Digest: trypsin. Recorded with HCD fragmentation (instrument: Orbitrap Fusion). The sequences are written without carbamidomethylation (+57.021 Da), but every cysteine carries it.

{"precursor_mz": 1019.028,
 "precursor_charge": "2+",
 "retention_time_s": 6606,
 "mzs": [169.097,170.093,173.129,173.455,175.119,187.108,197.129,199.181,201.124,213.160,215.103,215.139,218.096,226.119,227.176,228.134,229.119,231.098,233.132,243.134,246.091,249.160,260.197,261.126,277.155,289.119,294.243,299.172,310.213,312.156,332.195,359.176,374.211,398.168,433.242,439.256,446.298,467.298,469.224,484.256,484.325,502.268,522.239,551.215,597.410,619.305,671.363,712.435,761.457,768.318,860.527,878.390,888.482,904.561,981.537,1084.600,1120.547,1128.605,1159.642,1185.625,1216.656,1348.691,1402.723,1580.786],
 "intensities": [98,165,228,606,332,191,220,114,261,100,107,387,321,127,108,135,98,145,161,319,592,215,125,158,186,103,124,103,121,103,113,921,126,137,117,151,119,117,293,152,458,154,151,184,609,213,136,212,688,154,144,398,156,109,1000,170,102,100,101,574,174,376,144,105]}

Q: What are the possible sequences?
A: NMIYIADGPSDVPAFSVIK
How sure: 90%

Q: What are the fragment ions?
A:
  218.096 a2+
  246.091 b2+
  260.197 y2+
  312.156 internal-DVP
  359.176 b3+
  446.298 y4+
  502.268 internal-PAFSV
  522.239 b4+
  761.457 y7+
  860.527 y8+
  1159.642 y11+
  1216.656 y12+
  1402.723 y14+

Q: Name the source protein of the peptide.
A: Haloacid dehalogenase-like hydrolase (HMPREF0397_0015, D5R9Y0), residues 206 to 224.

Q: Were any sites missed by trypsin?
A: The peptide contains none.

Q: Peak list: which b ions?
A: b2, b3 and b4.